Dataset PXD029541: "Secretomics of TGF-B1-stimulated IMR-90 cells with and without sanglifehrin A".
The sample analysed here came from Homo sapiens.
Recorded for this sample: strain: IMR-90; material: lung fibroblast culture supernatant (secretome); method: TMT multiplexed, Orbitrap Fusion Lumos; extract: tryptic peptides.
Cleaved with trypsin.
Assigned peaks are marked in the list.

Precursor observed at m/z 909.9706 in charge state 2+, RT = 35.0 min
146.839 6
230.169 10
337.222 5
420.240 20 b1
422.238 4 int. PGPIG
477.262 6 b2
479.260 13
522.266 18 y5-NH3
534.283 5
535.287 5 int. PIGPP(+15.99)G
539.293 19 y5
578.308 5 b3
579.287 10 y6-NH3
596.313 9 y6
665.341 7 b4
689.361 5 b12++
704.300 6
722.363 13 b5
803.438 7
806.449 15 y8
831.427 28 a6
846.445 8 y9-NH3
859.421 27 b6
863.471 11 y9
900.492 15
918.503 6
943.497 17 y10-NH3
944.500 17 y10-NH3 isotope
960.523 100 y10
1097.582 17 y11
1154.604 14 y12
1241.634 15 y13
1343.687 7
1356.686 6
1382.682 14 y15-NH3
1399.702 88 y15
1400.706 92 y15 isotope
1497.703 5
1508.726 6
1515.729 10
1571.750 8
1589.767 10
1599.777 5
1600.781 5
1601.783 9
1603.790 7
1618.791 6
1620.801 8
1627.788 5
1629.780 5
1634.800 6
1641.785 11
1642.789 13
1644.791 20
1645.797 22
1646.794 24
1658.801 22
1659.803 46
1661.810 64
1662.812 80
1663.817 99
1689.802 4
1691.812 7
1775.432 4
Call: (+304.21)-DGTSGHPGPIGPP(+15.99)GPR
Match probability: 70%
Alternatives: something else (prob. 30%)
Observed mass: 1817.927 Da